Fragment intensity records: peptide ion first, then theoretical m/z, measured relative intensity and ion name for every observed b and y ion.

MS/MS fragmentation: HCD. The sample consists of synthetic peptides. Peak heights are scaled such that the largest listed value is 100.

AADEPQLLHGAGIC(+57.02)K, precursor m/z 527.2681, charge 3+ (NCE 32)
597.327[100.00] = y11 2+
742.366[32.01] = y7
143.081[27.00] = b2
605.308[24.00] = y6
258.108[18.99] = b3
855.451[18.99] = y8
719.361[18.01] = y13 2+
307.143[16.00] = y2
968.535[14.00] = y9
147.113[6.00] = y1
371.687[6.00] = y7 2+
477.249[6.00] = y4
548.800[5.00] = y10 2+
661.848[5.00] = y12 2+
1193.646[5.00] = y11
387.151[4.00] = b4
484.771[4.00] = y9 2+
754.880[4.00] = y14 2+
428.229[3.00] = y8 2+
548.286[3.00] = y5
420.228[2.00] = y3
1096.593[2.00] = y10

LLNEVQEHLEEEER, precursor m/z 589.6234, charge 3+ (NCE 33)
770.847[100.00] = y12 2+
649.305[38.99] = y10 2+
941.432[37.01] = y7
691.289[33.01] = y5
804.373[33.01] = y6
227.175[29.00] = b2
1070.475[27.00] = y8
827.389[25.00] = y13 2+
713.826[24.00] = y11 2+
304.162[23.00] = y2
1198.533[23.00] = y9
175.119[22.00] = y1
471.220[21.00] = y7 2+
562.247[15.00] = y4
599.770[13.00] = y9 2+
433.204[9.00] = y3
1297.602[8.00] = y10
341.218[5.00] = b3
535.741[5.00] = y8 2+
470.261[3.00] = b4
963.489[2.00] = b8

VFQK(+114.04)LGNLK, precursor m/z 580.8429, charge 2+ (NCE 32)
786.483[100.00] = y6
914.542[83.98] = y7
544.345[74.02] = y5
431.261[68.99] = y4
531.309[60.99] = y8 2+
247.144[37.01] = b2
1061.610[28.00] = y8
147.113[21.00] = y1
457.775[18.01] = y7 2+
260.197[13.00] = y2
375.203[12.00] = b3
374.240[11.00] = y3
617.341[8.00] = b4
730.425[7.00] = b5
901.489[3.00] = b7
1014.573[3.00] = b8
393.745[2.00] = y6 2+

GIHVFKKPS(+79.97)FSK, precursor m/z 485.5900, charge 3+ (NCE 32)
308.172[100.00] = b3
147.113[48.00] = y1
407.240[37.99] = b4
323.136[25.00] = y5 2+
234.145[16.00] = y2
405.753[16.00] = b7 2+
171.113[15.00] = b2
554.309[14.00] = b5
381.213[9.00] = y3
451.231[9.00] = y7 2+
574.299[9.00] = y9 2+
645.264[8.00] = y5
682.404[7.00] = b6
773.359[7.00] = y6
524.765[6.00] = y8 2+
642.829[6.00] = y10 2+
810.498[4.00] = b7

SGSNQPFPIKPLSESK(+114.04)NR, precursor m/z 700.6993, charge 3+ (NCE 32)
1044.543[100.00] = y8
691.891[38.99] = y11 2+
813.952[29.00] = y13 2+
586.823[22.00] = y9 2+
834.406[18.99] = y6
474.194[12.00] = b5
1172.638[12.00] = y9
346.136[11.00] = b4
522.775[11.00] = y8 2+
765.425[11.00] = y12 2+
618.332[10.00] = y4
145.061[8.00] = b2
1382.775[8.00] = y11
947.490[7.00] = y7
747.374[6.00] = y5
232.093[4.00] = b3
175.119[3.00] = y1
531.300[3.00] = y3
1285.722[3.00] = y10
289.162[2.00] = y2
571.247[1.00] = b6
718.315[1.00] = b7
928.452[1.00] = b9
935.003[1.00] = y15 2+

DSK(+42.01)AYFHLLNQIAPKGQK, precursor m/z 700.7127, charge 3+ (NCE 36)
557.341[100.00] = y5
628.378[62.01] = y6
373.172[47.00] = b3
332.193[37.01] = y3
983.563[25.00] = y9
1096.647[24.00] = y10
741.462[23.00] = y7
371.235[21.00] = y7 2+
147.113[17.00] = y1
891.400[17.00] = b7
444.209[14.00] = b4
673.899[14.00] = y12 2+
1117.568[14.00] = b9
864.483[12.00] = y15 2+
460.288[11.00] = y4
1004.484[11.00] = b8
1209.731[11.00] = y11
1231.611[10.00] = b10
446.203[5.00] = b7 2+
747.433[5.00] = y13 2+
869.520[5.00] = y8
203.066[4.00] = b2
279.174[4.00] = y5 2+
1359.669[4.00] = b11

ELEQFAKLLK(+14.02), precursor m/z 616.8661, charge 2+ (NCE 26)
495.803[100.00] = y8 2+
733.497[74.02] = y6
990.598[70.02] = y8
861.556[62.99] = y7
552.345[60.99] = y9 2+
586.429[50.98] = y5
243.134[39.99] = b2
161.128[38.99] = y1
431.281[26.00] = y7 2+
387.297[24.00] = y3
1072.604[18.99] = b9
274.213[17.00] = y2
372.177[17.00] = b3
515.392[16.00] = y4
959.520[9.00] = b8
500.235[7.00] = b4
647.304[7.00] = b5
718.341[5.00] = b6
846.436[1.00] = b7

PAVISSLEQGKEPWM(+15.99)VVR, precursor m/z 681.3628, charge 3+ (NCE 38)
169.097[100.00] = b2
268.166[42.99] = b3
803.423[21.00] = y6
175.119[15.00] = y1
932.466[8.00] = y7
373.256[7.00] = y3
1117.582[7.00] = y9
274.187[4.00] = y2
381.250[4.00] = b4
520.291[3.00] = y4
831.419[3.00] = y14 2+
1060.561[3.00] = y8
402.215[2.00] = y6 2+
468.282[2.00] = b5
555.314[2.00] = b6
706.370[2.00] = y5
1245.641[2.00] = y10
1374.683[2.00] = y11

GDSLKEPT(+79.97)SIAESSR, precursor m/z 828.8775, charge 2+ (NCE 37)
260.088[100.00] = b3
630.309[77.00] = b6
749.379[50.00] = y7
175.119[36.01] = y1
349.183[36.01] = y3
549.263[34.01] = y5
373.172[18.99] = b4
662.347[18.99] = y6
173.056[14.00] = b2
478.226[13.00] = y4
262.151[12.00] = y2
1027.446[12.00] = y9

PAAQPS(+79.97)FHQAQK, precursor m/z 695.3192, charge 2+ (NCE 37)
240.134[100.00] = b3
169.097[91.99] = b2
368.193[50.00] = b4
474.267[23.00] = y4
611.326[20.00] = y5
147.113[16.00] = y1
346.208[15.00] = y3
758.394[9.00] = y6
275.171[4.00] = y2
1022.445[4.00] = y8

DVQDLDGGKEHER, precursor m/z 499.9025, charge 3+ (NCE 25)
642.302[100.00] = y11 2+
578.273[43.99] = y10 2+
215.103[18.01] = b2
520.760[11.00] = y9 2+
464.218[8.00] = y8 2+
406.704[7.00] = y7 2+
343.161[3.00] = b3
464.722[3.00] = b9 2+
570.263[2.00] = y4
812.401[2.00] = y7
175.119[1.00] = y1
441.220[1.00] = y3
458.188[1.00] = b4

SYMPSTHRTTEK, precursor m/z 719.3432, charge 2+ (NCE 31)
528.775[100.00] = y9 2+
1056.543[97.02] = y9
251.103[70.02] = b2
594.296[50.00] = y10 2+
959.490[14.00] = y8
1187.584[13.00] = y10
646.290[9.00] = b11 2+
771.411[9.00] = y6
382.143[7.00] = b3
147.113[6.00] = y1
872.458[6.00] = y7
634.352[5.00] = y5
377.203[3.00] = y3
675.827[3.00] = y11 2+
480.249[2.00] = y8 2+
804.334[2.00] = b7

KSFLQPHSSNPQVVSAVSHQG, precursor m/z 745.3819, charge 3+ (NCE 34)
341.157[100.00] = y3
428.189[94.96] = y4
685.326[93.33] = y7
784.395[78.32] = y8
563.786[73.31] = b10 2+
554.791[64.97] = y11 2+
676.341[61.68] = b12 2+
612.312[50.00] = b11 2+
604.345[46.66] = b5
883.463[46.66] = y9
204.098[39.99] = y2
598.294[34.99] = y6
1126.564[33.32] = b10
527.257[28.34] = y5
725.875[28.34] = b13 2+
1108.575[26.67] = y11
216.134[20.00] = b2
419.732[20.00] = b7 2+
815.900[16.66] = y16 2+
767.374[15.00] = y15 2+
838.457[15.00] = b7
463.248[13.33] = b8 2+
1012.521[10.00] = b9
506.764[8.33] = b9 2+
363.203[6.67] = b3
442.235[6.67] = y9 2+
611.812[6.67] = y12 2+
775.410[6.67] = b14 2+
925.489[6.67] = b8
1011.522[6.67] = y10
1223.617[5.00] = b11